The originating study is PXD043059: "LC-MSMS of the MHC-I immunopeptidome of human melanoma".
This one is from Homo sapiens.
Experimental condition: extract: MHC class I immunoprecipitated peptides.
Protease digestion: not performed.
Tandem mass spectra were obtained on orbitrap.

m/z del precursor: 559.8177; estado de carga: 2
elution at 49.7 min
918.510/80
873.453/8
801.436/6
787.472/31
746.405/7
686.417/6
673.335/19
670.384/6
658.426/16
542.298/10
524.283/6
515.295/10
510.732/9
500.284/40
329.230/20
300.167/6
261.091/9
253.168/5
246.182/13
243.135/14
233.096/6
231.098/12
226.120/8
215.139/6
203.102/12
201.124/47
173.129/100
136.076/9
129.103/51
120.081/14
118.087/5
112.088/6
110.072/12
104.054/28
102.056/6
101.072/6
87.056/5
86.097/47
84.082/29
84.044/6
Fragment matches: 118.087: y1 +V, 246.182: y2 +K, 658.426: y6, 787.472: y7 +E, 918.510: y8 +M, 201.124: b2 +SL, 873.453: b8, 173.129: a2, 233.096: int(ME-CO), 261.091: int(ME), 300.167: int(NGK), 84.044: E-H2O immonium, 84.082: K-NH3 immonium, 86.097: L/I immonium, 87.056: N immonium, 102.056: E immonium, 104.054: M immonium
Call: SLMENGKIKV (0.99)
Chemical formula: C48H87N13O15S; Calculated monoisotopic mass: 1117.6165 Da; Error: +3.9 ppm; Share of listed intensity explained: 60%; Backbone bonds with an ion: 5 of 9; Organism: Homo sapiens; Neutral mass: 1117.621 Da